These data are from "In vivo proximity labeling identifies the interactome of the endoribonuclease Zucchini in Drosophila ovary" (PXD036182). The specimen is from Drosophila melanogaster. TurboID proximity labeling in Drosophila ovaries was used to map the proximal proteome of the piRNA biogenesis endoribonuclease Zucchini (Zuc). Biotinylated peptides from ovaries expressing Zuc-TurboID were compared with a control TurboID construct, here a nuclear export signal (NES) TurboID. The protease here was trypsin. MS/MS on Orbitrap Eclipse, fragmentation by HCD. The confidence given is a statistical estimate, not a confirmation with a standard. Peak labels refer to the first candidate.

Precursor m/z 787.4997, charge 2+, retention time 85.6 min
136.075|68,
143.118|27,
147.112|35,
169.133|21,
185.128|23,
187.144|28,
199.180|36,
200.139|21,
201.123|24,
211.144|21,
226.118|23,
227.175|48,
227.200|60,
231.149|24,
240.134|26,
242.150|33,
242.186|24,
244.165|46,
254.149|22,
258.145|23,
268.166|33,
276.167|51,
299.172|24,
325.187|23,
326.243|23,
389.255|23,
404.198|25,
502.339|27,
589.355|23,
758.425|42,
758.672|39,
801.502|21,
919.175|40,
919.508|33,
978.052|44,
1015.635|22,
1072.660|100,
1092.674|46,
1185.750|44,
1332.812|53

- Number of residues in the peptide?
  14 residues in total.

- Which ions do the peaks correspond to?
  147.112: y1, 589.355: y5, 801.502: y7, 1015.635: y9, 1332.812: y12, 242.186: b2, 389.255: b3, 502.339: b4, 1072.660: b10, 1185.750: b11, 258.145: y2-H2O, 326.243: internal-ILV

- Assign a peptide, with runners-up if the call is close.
  KLFIGTILVSLIEK
Estimated probability: 99%

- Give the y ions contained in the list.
  y1, y5, y7, y9 and y12.

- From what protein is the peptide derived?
  Transcription-associated protein 1 (Nipped-A, Q8I8U7), residues 2266 to 2279.

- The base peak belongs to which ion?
  The ion b10 accounts for m/z 1072.660: the first 10 residues (KLFIGTILVS), charge 1+.